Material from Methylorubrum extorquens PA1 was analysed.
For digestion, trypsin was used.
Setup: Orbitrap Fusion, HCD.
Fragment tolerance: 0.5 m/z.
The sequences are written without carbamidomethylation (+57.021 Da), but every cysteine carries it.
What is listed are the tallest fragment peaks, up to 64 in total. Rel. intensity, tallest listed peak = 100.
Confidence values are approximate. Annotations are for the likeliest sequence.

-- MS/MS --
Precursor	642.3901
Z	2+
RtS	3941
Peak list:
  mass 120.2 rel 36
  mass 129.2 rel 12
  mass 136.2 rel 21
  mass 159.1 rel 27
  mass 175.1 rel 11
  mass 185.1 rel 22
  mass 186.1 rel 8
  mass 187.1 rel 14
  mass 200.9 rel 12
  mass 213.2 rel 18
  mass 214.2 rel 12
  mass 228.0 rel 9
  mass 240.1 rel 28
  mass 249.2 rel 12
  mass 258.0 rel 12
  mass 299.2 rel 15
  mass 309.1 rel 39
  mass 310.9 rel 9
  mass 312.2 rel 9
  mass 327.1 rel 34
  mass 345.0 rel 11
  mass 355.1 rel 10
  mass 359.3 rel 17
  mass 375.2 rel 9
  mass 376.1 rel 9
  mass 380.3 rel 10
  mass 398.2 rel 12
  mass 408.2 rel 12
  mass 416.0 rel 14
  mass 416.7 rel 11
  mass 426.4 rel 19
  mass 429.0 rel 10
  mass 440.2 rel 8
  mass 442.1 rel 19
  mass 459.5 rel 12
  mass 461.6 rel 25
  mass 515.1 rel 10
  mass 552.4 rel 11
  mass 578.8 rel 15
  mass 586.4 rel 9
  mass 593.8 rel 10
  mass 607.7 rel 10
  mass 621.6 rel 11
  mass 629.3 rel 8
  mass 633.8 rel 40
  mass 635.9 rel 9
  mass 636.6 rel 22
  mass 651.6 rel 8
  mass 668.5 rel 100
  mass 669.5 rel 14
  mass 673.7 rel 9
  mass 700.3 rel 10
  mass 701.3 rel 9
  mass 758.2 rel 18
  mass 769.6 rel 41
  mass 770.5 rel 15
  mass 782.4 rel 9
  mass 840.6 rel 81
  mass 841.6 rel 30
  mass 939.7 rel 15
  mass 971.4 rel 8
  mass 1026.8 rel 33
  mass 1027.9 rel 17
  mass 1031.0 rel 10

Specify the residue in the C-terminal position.
Arginine, written R.

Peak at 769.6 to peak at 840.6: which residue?
The separation is 71.0, consistent with alanine (A) at residue mass 71.0.

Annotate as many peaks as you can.
175.1  y1+
359.3  y3+
668.5  y6+
769.6  y7+
840.6  y8+
939.7  y9+
1026.8  y10+
159.1  b2+
327.1  b4-H2O+
633.8  precursor-H2O++
669.5  y6+ M+1
770.5  y7+ M+1
841.6  y8+ M+1
1027.9  y10+ M+1

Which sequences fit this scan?
ASVSVATPVLALR
Posterior probability: 0.99

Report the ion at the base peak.
The ion y6+ gives the peak at m/z 668.5; it corresponds to the last 6 residues (PVLALR), charge 1+.

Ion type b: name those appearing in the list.
b2.

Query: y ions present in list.
y1, y3, y6, y7, y8, y9 and y10.

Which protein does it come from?
Putative Glucosamine-fructose-6-phosphate aminotransferase (GmlS-like) (TK0001_1105, A0A2N9AK21), residues 244 to 256.